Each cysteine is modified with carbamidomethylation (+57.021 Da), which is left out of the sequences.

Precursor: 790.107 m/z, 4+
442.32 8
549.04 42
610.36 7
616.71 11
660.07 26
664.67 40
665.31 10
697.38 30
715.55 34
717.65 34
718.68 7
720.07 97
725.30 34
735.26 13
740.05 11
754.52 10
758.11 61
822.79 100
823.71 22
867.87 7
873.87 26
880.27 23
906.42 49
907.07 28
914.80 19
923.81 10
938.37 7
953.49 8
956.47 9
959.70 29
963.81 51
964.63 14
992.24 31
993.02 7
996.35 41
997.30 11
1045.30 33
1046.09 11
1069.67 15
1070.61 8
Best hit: IAPCPSQDSLYS[+79.9663]DPLDSTSAQAGEGVQRK, probability 50%; IAPCPSQDSLY[+79.9663]SDPLDSTSAQAGEGVQRK, probability 15%; IAPCPSQDSLYSDPLDSTS[+79.9663]AQAGEGVQRK, probability 15%; none of these, probability 20%
Precursor neutral mass: 3156.399 Da
Labelled peaks, taking the likeliest candidate: 442.32 (b4) | 549.04 (y16+++) | 616.71 (y12++ or b11++) | 660.07 (y13++) | 697.38 (y19+++) | 717.65 (y14++) | 754.52 (b7) | 822.79 (y16++) | 867.87 (y24-H2O+++) | 880.27 (y17++) | 906.42 (y25+++) | 914.80 (b17-H3PO4++ or y18-H3PO4++) | 938.37 (b9-H2O) | 956.47 (b9) | 959.70 (y26+++) | 963.81 (b17++ or y18++) | 1045.30 (y19++) | 1069.67 (b10) | 1070.61 (b10 isotope)

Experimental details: Organism of origin: Homo sapiens. Sample details: strain: HEK293 SHP2 knockout; material: cells; genotype: SHP2 C459S/D425A substrate-trapping mutant; treatment: EGF. Protein cleavage by trypsin. Tandem mass spectra were obtained on LTQ Orbitrap Velos by means of CID fragmentation. Fragments were measured at unit resolution, so match them within 0.5 m/z.